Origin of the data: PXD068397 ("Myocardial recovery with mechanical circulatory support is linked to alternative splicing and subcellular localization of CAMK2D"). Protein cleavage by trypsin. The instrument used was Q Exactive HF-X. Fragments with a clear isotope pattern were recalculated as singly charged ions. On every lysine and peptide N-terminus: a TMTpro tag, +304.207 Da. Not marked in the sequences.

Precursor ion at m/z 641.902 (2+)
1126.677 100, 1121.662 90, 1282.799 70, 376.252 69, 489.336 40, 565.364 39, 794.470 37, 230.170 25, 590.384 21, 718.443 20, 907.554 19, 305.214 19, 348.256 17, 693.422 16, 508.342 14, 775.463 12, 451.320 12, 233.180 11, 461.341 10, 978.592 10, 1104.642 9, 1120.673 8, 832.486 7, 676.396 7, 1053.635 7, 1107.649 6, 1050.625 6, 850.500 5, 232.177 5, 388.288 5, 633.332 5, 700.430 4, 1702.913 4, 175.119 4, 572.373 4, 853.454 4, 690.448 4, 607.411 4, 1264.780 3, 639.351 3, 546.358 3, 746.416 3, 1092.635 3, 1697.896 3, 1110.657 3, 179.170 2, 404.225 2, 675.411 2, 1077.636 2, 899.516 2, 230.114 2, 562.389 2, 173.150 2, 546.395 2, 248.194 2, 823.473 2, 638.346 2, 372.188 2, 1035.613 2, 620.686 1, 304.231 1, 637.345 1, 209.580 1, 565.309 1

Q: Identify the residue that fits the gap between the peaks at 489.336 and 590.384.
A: The gap amounts to 101.048; the matching residue is threonine (T) at residue mass 101.048.

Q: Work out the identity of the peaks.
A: [(451.320, "y1 +K"), (508.342, "y2 +G"), (565.364, "y3 +G"), (693.422, "y4 +Q"), (794.470, "y5 +T"), (907.554, "y6 +I"), (376.252, "b1 +A"), (489.336, "b2 +I"), (590.384, "b3 +T"), (718.443, "b4 +Q"), (775.463, "b5 +G"), (832.486, "b6 +G"), (675.411, "y4-H2O"), (676.396, "y4-NH3"), (572.373, "b3-H2O"), (700.430, "b4-H2O"), (348.256, "a1"), (461.341, "a2"), (562.389, "a3"), (690.448, "a4"), (1282.799, "precursor"), (230.114, "internal-TQ"), (305.214, "cleaved tag")]

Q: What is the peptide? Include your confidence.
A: {"AITQGGK": 0.99}

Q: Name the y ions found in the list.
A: y1, y2, y3, y4, y5 and y6.

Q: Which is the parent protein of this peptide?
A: Titin (TTN, Q8WZ42), residues 33818 to 33824.

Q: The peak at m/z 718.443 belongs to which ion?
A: For m/z 718.443, the assignment is b4: the first 4 residues (AITQ), charge 1+.